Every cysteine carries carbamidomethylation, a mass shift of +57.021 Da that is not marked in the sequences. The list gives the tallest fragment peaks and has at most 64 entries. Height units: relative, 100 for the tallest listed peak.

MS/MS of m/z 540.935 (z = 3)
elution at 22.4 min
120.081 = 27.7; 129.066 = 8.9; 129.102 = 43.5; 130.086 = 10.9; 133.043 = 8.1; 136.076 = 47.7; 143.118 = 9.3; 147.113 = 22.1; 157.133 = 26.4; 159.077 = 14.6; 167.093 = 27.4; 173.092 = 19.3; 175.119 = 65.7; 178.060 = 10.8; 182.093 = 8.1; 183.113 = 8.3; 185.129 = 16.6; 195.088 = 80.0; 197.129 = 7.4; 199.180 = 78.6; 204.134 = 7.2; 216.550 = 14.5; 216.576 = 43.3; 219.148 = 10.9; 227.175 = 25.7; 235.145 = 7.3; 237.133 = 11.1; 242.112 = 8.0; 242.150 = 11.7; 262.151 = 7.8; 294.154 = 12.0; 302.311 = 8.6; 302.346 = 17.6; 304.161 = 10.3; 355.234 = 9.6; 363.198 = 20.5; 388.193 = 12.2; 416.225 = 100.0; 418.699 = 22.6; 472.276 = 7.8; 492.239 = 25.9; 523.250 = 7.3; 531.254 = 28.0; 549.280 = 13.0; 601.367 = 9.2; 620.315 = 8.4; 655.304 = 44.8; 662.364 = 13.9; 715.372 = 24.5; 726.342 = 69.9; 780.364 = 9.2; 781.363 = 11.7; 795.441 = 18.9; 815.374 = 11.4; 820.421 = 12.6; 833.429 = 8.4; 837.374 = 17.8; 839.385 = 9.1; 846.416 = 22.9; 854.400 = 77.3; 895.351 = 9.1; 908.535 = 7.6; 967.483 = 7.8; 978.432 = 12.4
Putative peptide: GHVGTVSHMALDPSGR (secure, 99%)
Elemental formula: C67H109N23O22S
Matched intensity: 30%
Observed mass: 1619.783 Da
Residues whose order the peaks leave open: G1-H2, G4-S7, A10-L11, P13-G15
Peaks accounted for:
- 175.119: y1
- 416.225: y4
- 531.254: y5
- 715.372: y7
- 846.416: y8
- 492.239: y9(2+)
- 195.088: b2
- 294.154: b3
- 388.193: b8(2+)
- 620.315: b7-H2O
- 167.093: a2
- 242.112: internal-PSG
Probable second peptide in the scan: LLQAYETSR, 2+, precursor 540.79. Ions: b2 227.175, y2 262.151, b3 355.234, y3 363.198, y5 655.304, y6 726.342, y7 854.400, y8 967.483

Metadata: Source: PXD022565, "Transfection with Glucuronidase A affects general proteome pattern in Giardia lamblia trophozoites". The sample was sourced from Giardia duodenalis assemblage B. Sample details: strain: WBC6; material: trophozoites; genotype: wild type (untransfected); medium: modified TYI-S-33. Proteins were subjected to digestion with trypsin. Instrument: Q Exactive HF, HCD.